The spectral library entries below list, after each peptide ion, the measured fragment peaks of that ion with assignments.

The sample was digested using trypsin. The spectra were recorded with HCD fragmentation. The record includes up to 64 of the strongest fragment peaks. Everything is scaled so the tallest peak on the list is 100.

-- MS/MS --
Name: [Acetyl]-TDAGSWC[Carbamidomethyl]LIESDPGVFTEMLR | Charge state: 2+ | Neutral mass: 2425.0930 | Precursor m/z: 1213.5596
ProductMz  Abund  Annotation
175.119  8  y1
190.199  6
238.906  7
245.128  17
277.909  8
302.136  10  a3
330.130  32  b3
357.032  8
369.139  9  b4-H2O
387.151  18  b4
387.363  9
409.068  9
456.173  22  b5-H2O
474.185  36  b5
642.249  31  b6-H2O
796.395  25  y6
1049.546  100  y9
1251.607  16  y11
1252.626  17
1380.651  33  y12
1381.620  18
1493.746  19  y13
1606.843  22
1767.874  13
Match confidence: confident

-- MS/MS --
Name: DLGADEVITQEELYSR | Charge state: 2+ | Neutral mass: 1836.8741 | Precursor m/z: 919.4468
ProductMz  Abund  Annotation
136.076  8  imm Y
158.092  7  y1-NH3
175.119  29  y1
201.124  45  a2
229.118  33  b2
243.135  9  int(EL)
244.093  16  int(GAD)
245.077  48  int(DE)
262.151  15  y2
273.071  19
286.140  41  b3
307.142  8
316.114  9  int(ADE)
344.145  14  int(DEV)
357.178  17  b4
373.136  11  int(GADE)
402.114  58
402.165  6
425.215  13  y3
426.205  7
454.191  10  b5-H2O
472.205  19  b5
473.201  11
483.167  7
501.182  56
511.200  7
538.300  15  y4
572.220  74
583.237  10  b6-H2O
591.260  7
601.248  20  b6
643.258  39
667.341  15  y5
682.307  9  b7-H2O
700.316  19  b7
705.302  10
756.340  12
769.301  12
796.377  22  y6
820.326  10
884.326  11
921.389  7
924.442  16  y7
945.520  11
983.392  23
1018.466  12
1025.493  87  y8
1044.601  6
1082.460  14
1083.452  16
1121.559  8
1131.571  11
1138.574  100  y9
1195.547  8
1196.553  10
1237.643  30  y10
1256.569  7
1266.588  10
1337.602  7
1366.688  14  y11
1481.698  24
1482.732  20
1609.773  7  y14
1610.785  8  y14 13C
Match confidence: confident

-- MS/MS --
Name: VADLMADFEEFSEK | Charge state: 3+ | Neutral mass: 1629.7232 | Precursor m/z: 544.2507
ProductMz  Abund  Annotation
120.081  100  imm F
120.090  5
129.103  12  y1-H2O
130.086  6  y1-NH3
136.076  10
143.118  9  a2
147.113  12  y1
159.077  6  int(AD-CO)
171.113  9  b2
173.128  4
175.119  4
187.071  10  int(AD)
187.144  4
191.118  3
199.181  3
201.124  15  int(DL-CO)
203.086  3  int(MA)
215.139  3
217.137  3  int(LM-CO)
229.119  8  int(DL)
235.108  13  int(FS)
241.082  4  int(EE-H2O)
245.132  6  int(LM)
249.123  4  int(FE-CO)
258.145  10  a3
259.091  3  int(EE)
272.176  4
276.156  7  y2
277.119  9  int(FE)
286.140  34  b3
300.155  4  int(ADL)
318.110  3  int(MAD)
334.141  4  int(ADF)
355.198  3
360.158  7  int(DLM)
363.186  20  y3
371.230  8  a4
399.222  10  b4
415.274  3
417.179  3
431.196  9  int(ADLM)
451.268  4
475.179  3
479.192  3
510.254  21  y4
530.267  5  b5
551.338  8
579.929  10
621.288  8  y5-H2O
639.301  22  y5
681.377  5
682.379  9
716.333  4  b7
750.330  7  y6-H2O
752.430  3
753.421  9
768.339  17  y6
775.449  4
900.487  5
901.472  4
915.411  9  y7
1030.445  3  y8
1128.321  4
1351.833  3
Match confidence: confident

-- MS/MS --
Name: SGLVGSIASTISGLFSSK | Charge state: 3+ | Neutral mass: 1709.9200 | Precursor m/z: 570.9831
ProductMz  Abund  Annotation
120.081  32  imm F
129.103  16  y1-H2O
129.348  5
130.086  8  y1-NH3
137.453  6
143.081  9
143.118  10
145.062  6  b2
147.113  8  y1
168.857  6
169.022  7
173.129  9  int(SI-CO)
183.113  9  int(SI-H2O)
187.145  28
201.124  13  int(SI)
234.145  24  y2
240.135  18  b3-H2O
252.658  9
258.145  78  b3
268.133  9
321.178  22  y3
327.169  11
329.219  23  a4
357.214  13  b4
459.010  10
468.247  28  y4
485.895  10
518.772  11
565.907  21
582.333  15
596.344  13  b7-H2O
638.356  43  y6
725.387  100  y7
754.393  10
838.469  30  y8
939.513  15  y9
944.242  13
1032.108  11
1074.608  13
1690.360  16
Match confidence: confident

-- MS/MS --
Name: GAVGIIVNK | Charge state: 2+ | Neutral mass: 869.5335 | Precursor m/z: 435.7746
ProductMz  Abund  Annotation
70.066  3
72.082  100  imm V
74.061  5
84.045  9
84.081  12  imm K-NH3
86.097  43  imm L/I
88.040  3
101.071  24  a2
101.108  2  imm K
110.072  2
120.081  21
129.066  11  b2
129.102  24  y1-H2O
130.086  13  y1-NH3
131.118  3
136.076  16
143.118  6  int(AV-CO)
147.113  24  y1
157.097  3  int(VG)
171.113  4  int(AV)
183.113  6
186.091  3
187.072  3
213.160  2  int(IV)
221.129  13
226.119  3
228.134  5  b3
230.129  4
231.113  22
235.144  2
242.150  2
244.129  3  y2-NH3
248.138  2
257.161  3  a4
259.108  6
261.156  20  y2
270.182  3  int(VGI)
284.197  12  int(GII)
285.156  5  b4
286.137  4
292.166  2
310.176  18
327.203  2  int(IVN)
355.270  2
360.224  13  y3
370.245  2
373.149  3
374.134  7
383.266  4  int(VGII)
409.244  3
417.176  2
426.716  6
444.189  8
445.180  4
473.309  9  y4
480.282  4
515.260  2
543.256  5
586.391  4  y5
595.310  6
620.326  4
630.384  2
643.414  21  y6
742.487  3  y7
Match confidence: confident

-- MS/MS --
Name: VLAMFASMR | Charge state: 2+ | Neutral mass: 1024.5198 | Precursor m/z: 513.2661
ProductMz  Abund  Annotation
72.082  40  imm V
74.061  4
84.045  6
84.082  7
86.097  100  imm L/I
87.056  2
88.040  3
91.055  2
101.071  6
102.056  4
104.053  7  imm M
110.072  8
120.081  25  imm F
127.087  3
129.102  9
130.087  4
136.076  48
143.118  3
147.113  9
157.134  3  int(LA-CO)
158.093  2  y1-NH3
159.091  4
162.091  3
169.134  3
173.092  2
173.129  11
175.091  3  int(AM-CO)
175.119  13  y1
177.102  14
183.149  2
185.130  3  int(LA)
185.165  25  a2
187.144  3
197.129  3
201.124  6
203.085  3  int(AM)
205.098  4
213.160  16  b2
215.139  3
217.136  4
229.118  2
235.144  3
249.160  12
258.145  2
275.176  3
277.154  3
278.154  3
284.197  6  b3
332.128  3
389.253  3
431.197  2
464.229  5  y4
518.296  4
577.346  2
611.297  11  y5
629.329  2
646.353  7
648.385  3
708.343  6
742.334  7  y6
749.432  9
759.433  4
813.374  25  y7
983.542  3
Match confidence: confident